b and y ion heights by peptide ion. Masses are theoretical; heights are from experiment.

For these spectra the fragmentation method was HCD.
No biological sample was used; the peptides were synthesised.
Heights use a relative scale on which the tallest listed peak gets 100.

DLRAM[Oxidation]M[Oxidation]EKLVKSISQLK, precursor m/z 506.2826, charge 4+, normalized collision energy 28
```text
mz 147.113 | intensity 49 | annotation y1
mz 229.118 | intensity 29 | annotation b2
mz 260.197 | intensity 13 | annotation y2
mz 338.205 | intensity 27 | annotation y6(2+)
mz 402.253 | intensity 8 | annotation y7(2+)
mz 449.909 | intensity 12 | annotation b11(3+)
mz 475.287 | intensity 100 | annotation y4
mz 478.920 | intensity 37 | annotation b12(3+)
mz 508.329 | intensity 7 | annotation y9(2+)
mz 516.614 | intensity 14 | annotation b13(3+)
mz 560.778 | intensity 16 | annotation b9(2+)
mz 588.372 | intensity 9 | annotation y5
mz 598.671 | intensity 19 | annotation y15(3+)
mz 610.312 | intensity 53 | annotation b10(2+)
mz 626.006 | intensity 12 | annotation b16(3+)
mz 636.365 | intensity 29 | annotation y16(3+)
mz 674.360 | intensity 68 | annotation b11(2+)
mz 675.404 | intensity 50 | annotation y6
mz 717.876 | intensity 12 | annotation b12(2+)
```

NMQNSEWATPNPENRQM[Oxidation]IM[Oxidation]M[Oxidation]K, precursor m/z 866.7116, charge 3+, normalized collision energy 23
```text
mz 246.091 | intensity 21 | annotation b2
mz 374.149 | intensity 37 | annotation b3
mz 441.184 | intensity 7 | annotation y3
mz 488.192 | intensity 21 | annotation b4
mz 575.224 | intensity 15 | annotation b5
mz 663.304 | intensity 14 | annotation y10(2+)
mz 704.267 | intensity 9 | annotation b6
mz 768.852 | intensity 99 | annotation y12(2+)
mz 819.376 | intensity 76 | annotation y13(2+)
mz 854.894 | intensity 100 | annotation y14(2+)
mz 947.934 | intensity 92 | annotation y15(2+)
mz 961.383 | intensity 6 | annotation b8
mz 1012.455 | intensity 55 | annotation y16(2+)
mz 1055.971 | intensity 60 | annotation y17(2+)
mz 1062.431 | intensity 11 | annotation b9
mz 1112.993 | intensity 76 | annotation y18(2+)
mz 1177.022 | intensity 40 | annotation y19(2+)
```

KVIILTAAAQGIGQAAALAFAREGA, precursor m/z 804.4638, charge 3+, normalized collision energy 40
```text
mz 147.076 | intensity 4 | annotation y2
mz 228.171 | intensity 8 | annotation b2
mz 276.119 | intensity 2 | annotation y3
mz 341.255 | intensity 24 | annotation b3
mz 361.185 | intensity 5 | annotation y7(2+)
mz 370.257 | intensity 4 | annotation b7(2+)
mz 405.776 | intensity 9 | annotation b8(2+)
mz 432.220 | intensity 30 | annotation y4
mz 441.295 | intensity 7 | annotation b9(2+)
mz 454.339 | intensity 20 | annotation b4
mz 503.257 | intensity 35 | annotation y5
mz 533.835 | intensity 22 | annotation b11(2+)
mz 567.423 | intensity 18 | annotation b5
mz 590.377 | intensity 4 | annotation b12(2+)
mz 650.326 | intensity 88 | annotation y6
mz 668.471 | intensity 11 | annotation b6
mz 682.917 | intensity 3 | annotation b14(2+)
mz 718.435 | intensity 13 | annotation b15(2+)
mz 721.363 | intensity 100 | annotation y7
mz 739.508 | intensity 22 | annotation b7
mz 810.545 | intensity 32 | annotation b8
mz 834.447 | intensity 71 | annotation y8
mz 881.582 | intensity 20 | annotation b9
mz 905.484 | intensity 69 | annotation y9
mz 976.521 | intensity 68 | annotation y10
mz 1009.640 | intensity 12 | annotation b10
mz 1047.558 | intensity 38 | annotation y11
mz 1066.662 | intensity 34 | annotation b11
mz 1175.617 | intensity 8 | annotation y12
mz 1179.746 | intensity 7 | annotation b12
mz 1232.638 | intensity 25 | annotation y13
mz 1236.767 | intensity 4 | annotation b13
mz 1402.744 | intensity 3 | annotation y15
```

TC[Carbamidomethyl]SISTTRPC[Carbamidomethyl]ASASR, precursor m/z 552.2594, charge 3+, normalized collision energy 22
```text
mz 262.086 | intensity 25 | annotation b2
mz 349.118 | intensity 4 | annotation b3
mz 452.725 | intensity 1 | annotation y8(2+)
mz 454.219 | intensity 3 | annotation b8(2+)
mz 462.202 | intensity 3 | annotation b4
mz 503.248 | intensity 4 | annotation y9(2+)
mz 549.234 | intensity 1 | annotation b5
mz 553.772 | intensity 9 | annotation y10(2+)
mz 597.288 | intensity 42 | annotation y11(2+)
mz 653.830 | intensity 15 | annotation y12(2+)
mz 697.346 | intensity 100 | annotation y13(2+)
mz 777.362 | intensity 4 | annotation y14(2+)
```

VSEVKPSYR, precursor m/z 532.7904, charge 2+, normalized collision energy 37
```text
mz 175.119 | intensity 9 | annotation y1
mz 187.108 | intensity 9 | annotation b2
mz 261.637 | intensity 1 | annotation y4(2+)
mz 316.150 | intensity 15 | annotation b3
mz 325.685 | intensity 6 | annotation y5(2+)
mz 338.182 | intensity 1 | annotation y2
mz 375.219 | intensity 4 | annotation y6(2+)
mz 415.219 | intensity 2 | annotation b4
mz 425.214 | intensity 3 | annotation y3
mz 439.740 | intensity 2 | annotation y7(2+)
mz 483.256 | intensity 28 | annotation y8(2+)
mz 522.267 | intensity 100 | annotation y4
mz 650.362 | intensity 36 | annotation y5
mz 749.430 | intensity 22 | annotation y6
mz 878.473 | intensity 14 | annotation y7
mz 890.462 | intensity 1 | annotation b8
mz 965.505 | intensity 11 | annotation y8
```

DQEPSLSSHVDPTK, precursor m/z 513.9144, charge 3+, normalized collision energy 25
```text
mz 147.113 | intensity 3 | annotation y1
mz 244.093 | intensity 37 | annotation b2
mz 248.160 | intensity 1 | annotation y2
mz 345.213 | intensity 25 | annotation y3
mz 348.687 | intensity 1 | annotation y6(2+)
mz 373.135 | intensity 15 | annotation b3
mz 392.203 | intensity 1 | annotation y7(2+)
mz 435.719 | intensity 4 | annotation y8(2+)
mz 460.240 | intensity 2 | annotation y4
mz 492.261 | intensity 2 | annotation y9(2+)
mz 535.777 | intensity 6 | annotation y10(2+)
mz 559.309 | intensity 2 | annotation y5
mz 584.304 | intensity 100 | annotation y11(2+)
mz 648.825 | intensity 24 | annotation y12(2+)
mz 696.367 | intensity 2 | annotation y6
mz 783.400 | intensity 2 | annotation y7
mz 870.432 | intensity 6 | annotation y8
mz 983.516 | intensity 2 | annotation y9
mz 1070.548 | intensity 2 | annotation y10
```

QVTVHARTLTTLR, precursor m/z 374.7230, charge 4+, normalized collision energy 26
```text
mz 175.119 | intensity 15 | annotation y1
mz 195.129 | intensity 1 | annotation y3(2+)
mz 228.134 | intensity 1 | annotation b2
mz 245.653 | intensity 1 | annotation y4(2+)
mz 288.203 | intensity 19 | annotation y2
mz 329.182 | intensity 1 | annotation b3
mz 336.198 | intensity 1 | annotation b9(3+)
mz 356.881 | intensity 75 | annotation y9(3+)
mz 389.251 | intensity 27 | annotation y3
mz 389.903 | intensity 18 | annotation y10(3+)
mz 423.586 | intensity 62 | annotation y11(3+)
mz 430.769 | intensity 6 | annotation y7(2+)
mz 441.258 | intensity 3 | annotation b12(3+)
mz 456.609 | intensity 11 | annotation y12(3+)
mz 466.288 | intensity 66 | annotation y8(2+)
mz 490.298 | intensity 13 | annotation y4
mz 503.793 | intensity 1 | annotation b9(2+)
mz 534.817 | intensity 100 | annotation y9(2+)
mz 584.352 | intensity 16 | annotation y10(2+)
mz 634.875 | intensity 14 | annotation y11(2+)
mz 636.346 | intensity 1 | annotation b6
mz 704.430 | intensity 2 | annotation y6
```